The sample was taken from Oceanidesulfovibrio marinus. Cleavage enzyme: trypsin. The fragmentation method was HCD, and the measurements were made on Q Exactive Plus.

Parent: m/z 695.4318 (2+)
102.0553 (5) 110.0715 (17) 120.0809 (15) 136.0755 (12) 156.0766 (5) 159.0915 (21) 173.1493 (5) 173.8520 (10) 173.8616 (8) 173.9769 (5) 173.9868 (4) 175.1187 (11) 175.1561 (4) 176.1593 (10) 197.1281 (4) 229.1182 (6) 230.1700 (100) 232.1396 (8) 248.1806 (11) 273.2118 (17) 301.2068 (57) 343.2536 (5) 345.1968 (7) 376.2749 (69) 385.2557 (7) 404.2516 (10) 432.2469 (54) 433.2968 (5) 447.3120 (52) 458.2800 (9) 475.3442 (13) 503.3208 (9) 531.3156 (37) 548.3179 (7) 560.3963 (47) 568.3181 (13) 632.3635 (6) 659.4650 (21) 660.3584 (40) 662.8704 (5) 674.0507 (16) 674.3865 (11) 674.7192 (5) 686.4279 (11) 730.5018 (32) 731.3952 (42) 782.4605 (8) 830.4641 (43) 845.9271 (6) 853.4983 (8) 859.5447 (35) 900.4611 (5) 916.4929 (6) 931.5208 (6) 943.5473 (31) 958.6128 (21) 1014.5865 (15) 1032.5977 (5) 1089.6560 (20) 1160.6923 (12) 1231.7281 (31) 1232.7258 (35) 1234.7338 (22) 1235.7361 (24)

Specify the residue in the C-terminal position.
K (lysine).

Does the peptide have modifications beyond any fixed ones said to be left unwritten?
Yes, it carries a TMT 6/10/11-plex tag on the N-terminus and a TMT 6/10/11-plex tag on K9.

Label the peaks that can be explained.
230.1700 = cleaved tag; 376.2749 = y1; 301.2068 = b1; 432.2469 = b2; 447.3120 = y2; 560.3963 = y3; 830.4641 = b6; 731.3952 = b5; 660.3584 = b4; 531.3156 = b3; 859.5447 = y6; 730.5018 = y5; 943.5473 = b7; 659.4650 = y4; 958.6128 = y7; 1089.6560 = y8; 273.2118 = a1; 1014.5865 = b8; 686.4279 = precursor-H2O^2; 404.2516 = a2; 503.3208 = a3; 632.3635 = a4; 229.1182 = internal VE; 102.0553 = E immonium

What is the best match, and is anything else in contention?
[TMT6plex]-AMVEAVLAK[TMT6plex], probability 99%